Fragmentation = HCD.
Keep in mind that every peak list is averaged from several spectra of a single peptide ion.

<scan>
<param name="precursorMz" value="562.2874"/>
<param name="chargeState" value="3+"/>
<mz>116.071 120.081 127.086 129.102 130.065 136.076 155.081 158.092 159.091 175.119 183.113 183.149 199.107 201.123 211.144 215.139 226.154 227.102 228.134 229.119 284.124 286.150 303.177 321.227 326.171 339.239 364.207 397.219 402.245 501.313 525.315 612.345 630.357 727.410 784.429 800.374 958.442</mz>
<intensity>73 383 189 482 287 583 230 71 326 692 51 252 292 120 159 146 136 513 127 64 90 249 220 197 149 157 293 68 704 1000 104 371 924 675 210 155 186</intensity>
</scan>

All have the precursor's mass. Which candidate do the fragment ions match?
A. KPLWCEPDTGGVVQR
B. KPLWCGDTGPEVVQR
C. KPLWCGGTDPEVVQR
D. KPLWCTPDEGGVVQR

KPLWCGDTGPEVVQR, labeled B.

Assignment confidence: 99%
Ion assignments: 127.086 = GP-28 internal | 155.081 = GP internal | 158.092 = y1-17 | 159.091 = imm. W | 175.119 = y1 | 183.149 = PL-28 internal | 199.107 = PE-28 internal | 201.123 = EV-28 internal | 211.144 = PL internal | 226.154 = b2 | 227.102 = PE internal | 228.134 = VQ internal | 229.119 = EV internal | 284.124 = GPE internal | 286.150 = y2-17 | 303.177 = y2 | 321.227 = b3-18 | 326.171 = PEV internal | 339.239 = b3 | 364.207 = y6^2+ | 397.219 = PLW internal | 402.245 = y3 | 501.313 = y4 | 525.315 = b4 | 612.345 = y5-18 | 630.357 = y5 | 727.410 = y6 | 784.429 = y7 | 800.374 = b7 | 958.442 = b9